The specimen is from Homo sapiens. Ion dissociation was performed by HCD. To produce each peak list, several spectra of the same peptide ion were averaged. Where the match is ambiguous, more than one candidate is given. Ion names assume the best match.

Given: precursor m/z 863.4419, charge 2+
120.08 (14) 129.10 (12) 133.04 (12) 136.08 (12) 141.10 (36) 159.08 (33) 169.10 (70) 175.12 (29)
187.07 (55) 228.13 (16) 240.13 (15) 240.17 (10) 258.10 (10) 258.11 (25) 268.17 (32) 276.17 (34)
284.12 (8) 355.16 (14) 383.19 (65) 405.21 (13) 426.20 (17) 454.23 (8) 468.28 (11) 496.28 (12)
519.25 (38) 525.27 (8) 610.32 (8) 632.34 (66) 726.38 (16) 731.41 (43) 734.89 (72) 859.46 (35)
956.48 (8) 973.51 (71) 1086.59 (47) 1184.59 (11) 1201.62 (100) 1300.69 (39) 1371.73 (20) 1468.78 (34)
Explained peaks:
175.12: y1 +R
276.17: y2 +T
405.21: y3 +E
519.25: y4 +N
632.34: y5 +L
731.41: y6 +V
859.46: y7 +Q
973.51: y8 +N
1086.59: y9 +L
1201.62: y10 +D
1300.69: y11 +V
1371.73: y12 +A
1468.78: y13 +P
734.89: y13^2
187.07: b2 +DA
258.11: b3 +A
355.16: b4 +P
426.20: b5 +A
525.27: b6 +V
956.48: y8-NH3
1184.59: y10-NH3
726.38: y13-NH3^2
159.08: a2
141.10: internal AP-CO
169.10: internal AP
228.13: internal LN
240.13: internal AAP
268.17: internal PAV
383.19: internal PAVD
496.28: internal PAVDL
610.32: internal PAVDLN
Assignment: DAAPAVDLNQVLNETR - 0.99
PTMs: none; Share of listed intensity explained: 92%; Bonds covered: 14 of 15; Stretches of unproven order: D1-A2